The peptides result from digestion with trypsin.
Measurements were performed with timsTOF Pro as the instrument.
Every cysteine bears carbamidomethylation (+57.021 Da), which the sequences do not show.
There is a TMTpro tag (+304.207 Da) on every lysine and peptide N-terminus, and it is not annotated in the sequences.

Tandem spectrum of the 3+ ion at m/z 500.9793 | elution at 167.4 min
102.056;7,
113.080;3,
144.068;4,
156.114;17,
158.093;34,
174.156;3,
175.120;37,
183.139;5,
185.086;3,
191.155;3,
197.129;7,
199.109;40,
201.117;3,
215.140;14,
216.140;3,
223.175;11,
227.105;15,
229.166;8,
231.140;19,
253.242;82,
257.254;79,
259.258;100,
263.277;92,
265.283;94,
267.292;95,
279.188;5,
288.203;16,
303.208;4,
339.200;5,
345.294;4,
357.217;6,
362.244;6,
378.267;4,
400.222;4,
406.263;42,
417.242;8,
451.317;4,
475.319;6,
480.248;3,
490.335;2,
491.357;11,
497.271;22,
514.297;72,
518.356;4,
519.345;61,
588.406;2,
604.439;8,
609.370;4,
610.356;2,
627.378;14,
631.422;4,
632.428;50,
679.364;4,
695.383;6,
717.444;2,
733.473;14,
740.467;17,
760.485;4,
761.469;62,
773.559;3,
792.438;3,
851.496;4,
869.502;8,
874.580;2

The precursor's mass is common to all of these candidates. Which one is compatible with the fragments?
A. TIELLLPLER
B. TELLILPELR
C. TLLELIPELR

TLLELIPELR, labeled C. Count of matched b and y ions: 8 for A, 8 for B and 11 for C.

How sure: 0.99
Peak annotations: 102.056 is E immonium | 158.093 is y1-NH3 | 175.120 is y1 | 288.203 is y2 | 378.267 is a1 | 400.222 is y3-NH3 | 406.263 is b1 | 417.242 is y3 | 491.357 is a2 | 497.271 is y4-NH3 | 514.297 is y4 | 519.345 is b2 | 604.439 is a3 | 609.370 is y5-H2O | 610.356 is y5-NH3 | 627.378 is y5 | 632.428 is b3 | 733.473 is a4 | 740.467 is y6 | 761.469 is b4 | 851.496 is y7-H2O | 869.502 is y7